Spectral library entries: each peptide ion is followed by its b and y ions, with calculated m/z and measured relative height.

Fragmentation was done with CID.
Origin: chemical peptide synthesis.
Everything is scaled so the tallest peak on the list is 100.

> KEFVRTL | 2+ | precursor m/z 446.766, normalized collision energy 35
233.150 / 2 y2+
258.145 / 5 b2+
330.695 / 2 b5++
381.219 / 5 b6++
389.251 / 9 y3+
405.213 / 3 b3+
488.319 / 12 y4+
504.282 / 2 b4+
635.388 / 86 y5+
660.383 / 2 b5+
764.430 / 100 y6+

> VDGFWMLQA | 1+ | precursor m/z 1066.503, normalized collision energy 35
462.238 / 4 y4+
605.272 / 7 b5+
648.317 / 7 y5+
736.312 / 23 b6+
795.386 / 3 y6+
849.396 / 73 b7+
852.407 / 5 y7+
967.434 / 2 y8+
977.455 / 100 b8+

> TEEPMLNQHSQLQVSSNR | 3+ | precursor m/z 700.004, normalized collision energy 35
231.098 / 5 b2+
360.140 / 7 b3+
376.194 / 1 y3+
463.226 / 6 y4+
562.294 / 5 y5+
578.297 / 3 y10++
642.326 / 2 y11++
648.288 / 2 b11++
690.353 / 5 y6+
755.890 / 5 y13++
768.859 / 3 b13++
803.437 / 2 y7+
818.393 / 3 b14++
821.410 / 3 y14++
861.909 / 2 b15++
869.936 / 100 y15++
934.458 / 34 y16++